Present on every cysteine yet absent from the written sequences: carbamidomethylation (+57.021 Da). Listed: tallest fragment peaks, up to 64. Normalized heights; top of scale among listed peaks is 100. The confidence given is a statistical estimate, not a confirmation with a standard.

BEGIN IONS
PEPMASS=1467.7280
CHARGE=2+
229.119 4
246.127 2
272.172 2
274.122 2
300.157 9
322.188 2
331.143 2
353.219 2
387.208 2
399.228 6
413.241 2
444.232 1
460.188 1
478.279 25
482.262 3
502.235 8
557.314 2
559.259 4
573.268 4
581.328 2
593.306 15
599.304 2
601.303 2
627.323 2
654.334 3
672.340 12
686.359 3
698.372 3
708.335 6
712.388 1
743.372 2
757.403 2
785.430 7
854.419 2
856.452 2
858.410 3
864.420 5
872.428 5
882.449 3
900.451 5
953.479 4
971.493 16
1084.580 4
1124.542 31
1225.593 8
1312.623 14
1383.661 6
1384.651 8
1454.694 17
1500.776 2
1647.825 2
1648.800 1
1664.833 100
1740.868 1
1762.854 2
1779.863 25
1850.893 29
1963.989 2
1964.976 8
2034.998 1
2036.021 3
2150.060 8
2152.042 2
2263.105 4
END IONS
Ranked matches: {"DLAVCLLDALADPIAASTPYGVDDGVFR": 0.99}
Chemical formula: C130H204N32O43S; Calculated monoisotopic mass: 2933.4481 Da; Precursor error: -2.3 ppm; Bonds covered: 21 of 27; Protein match: Type II toxin-antitoxin system RelE/ParE family toxin (SRIMR7_23420, A0ABY3Z563); Residues: 25-52; Species: Streptomyces rimosus; Precursor neutral mass: 2933.441 Da
Peaks accounted for: 229.12 is b2, 246.13 is internal CL-CO, 274.12 is internal CL, 300.16 is b3, 322.19 is y2, 331.14 is internal AVC, 353.22 is internal PIAA, 387.21 is internal CLL, 399.23 is b4, 413.24 is internal LLDA, 444.23 is internal LAVC, 478.28 is y4, 502.24 is internal CLLD, 559.26 is b5, 593.31 is y5, 654.33 is b6-H2O, 672.34 is b6, 708.34 is y6, 785.43 is b7, 864.42 is y8, 882.45 is b8-H2O, 900.45 is b8, 953.48 is b9-H2O, 971.49 is b9, 1084.58 is b10, 1124.54 is y10, 1225.59 is y11, 1312.62 is y12, 1383.66 is y13, 1454.69 is y14, 1647.83 is y16-NH3, 1664.83 is y16, 1762.85 is y17-NH3, 1779.86 is y17, 1850.89 is y18, 1963.99 is y19, 2035.00 is y20, 2150.06 is y21, 2263.11 is y22

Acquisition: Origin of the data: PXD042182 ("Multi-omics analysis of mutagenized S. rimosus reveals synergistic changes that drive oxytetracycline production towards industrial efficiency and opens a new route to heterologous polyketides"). The sample was obtained from Streptomyces rimosus subsp. rimosus. Sample details: material: cells. The protease here was trypsin. Tandem mass spectra were obtained on Q Exactive HF. The peak lists were processed by MaxQuant, which moves fragments of known charge to their 1+ m/z.